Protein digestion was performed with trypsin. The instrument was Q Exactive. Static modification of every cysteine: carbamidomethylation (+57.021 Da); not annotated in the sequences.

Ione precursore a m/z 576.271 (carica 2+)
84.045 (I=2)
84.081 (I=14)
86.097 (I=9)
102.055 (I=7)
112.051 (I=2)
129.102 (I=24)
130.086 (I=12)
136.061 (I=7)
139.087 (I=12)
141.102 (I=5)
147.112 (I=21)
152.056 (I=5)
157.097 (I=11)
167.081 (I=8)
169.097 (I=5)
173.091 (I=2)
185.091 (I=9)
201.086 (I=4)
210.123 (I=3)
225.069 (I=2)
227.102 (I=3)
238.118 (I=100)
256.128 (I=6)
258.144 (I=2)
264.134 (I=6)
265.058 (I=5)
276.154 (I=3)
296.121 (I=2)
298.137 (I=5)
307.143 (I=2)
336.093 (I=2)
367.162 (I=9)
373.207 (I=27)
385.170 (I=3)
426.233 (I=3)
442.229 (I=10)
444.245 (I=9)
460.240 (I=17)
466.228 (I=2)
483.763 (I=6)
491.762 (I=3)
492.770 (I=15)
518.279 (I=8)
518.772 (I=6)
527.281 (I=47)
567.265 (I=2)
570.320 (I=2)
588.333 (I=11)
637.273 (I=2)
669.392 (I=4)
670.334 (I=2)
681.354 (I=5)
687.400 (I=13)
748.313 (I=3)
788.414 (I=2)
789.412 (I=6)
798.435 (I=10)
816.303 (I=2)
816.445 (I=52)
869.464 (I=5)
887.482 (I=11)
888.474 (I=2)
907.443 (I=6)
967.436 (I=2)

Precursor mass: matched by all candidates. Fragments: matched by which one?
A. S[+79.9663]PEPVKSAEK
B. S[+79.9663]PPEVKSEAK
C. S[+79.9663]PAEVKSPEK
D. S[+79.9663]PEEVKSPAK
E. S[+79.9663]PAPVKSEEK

C, peptide S[+79.9663]PAEVKSPEK. Matched b and y fragment ions: 6 for A, 5 for B, 12 for C, 5 for D and 8 for E.

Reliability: 99%
Ions assigned: 238.118 b3-H3PO4, 816.445 y7, 527.281 parent-H3PO4(2+), 373.207 y3, 129.102 y1-H2O, 147.112 y1, 460.240 y4, 492.770 y9(2+), 84.081 immonium K-NH3, 687.400 y6, 130.086 y1-NH3, 157.097 internal SP-CO, 588.333 y5, 887.482 y8, 798.435 y7-H2O, 442.229 y4-H2O, 367.162 b4-H3PO4, 444.245 y8(2+), 185.091 internal SP, 167.081 b2-H3PO4, 102.055 immonium E, 907.443 b9-H3PO4, 483.763 y9-H2O(2+), 298.137 internal PAE, 169.097 internal PA, 869.464 y8-H2O, 141.102 internal PA-CO, 265.058 b2, 681.354 b7-H3PO4, 201.086 internal AE, 669.392 y6-H2O, 227.102 internal PE, 276.154 y2, 336.093 b3, 570.320 y5-H2O, 567.265 parent-H2O(2+), 258.144 y2-H2O, 466.228 b5-H3PO4, 84.045 immonium E-H2O, 173.091 internal AE-CO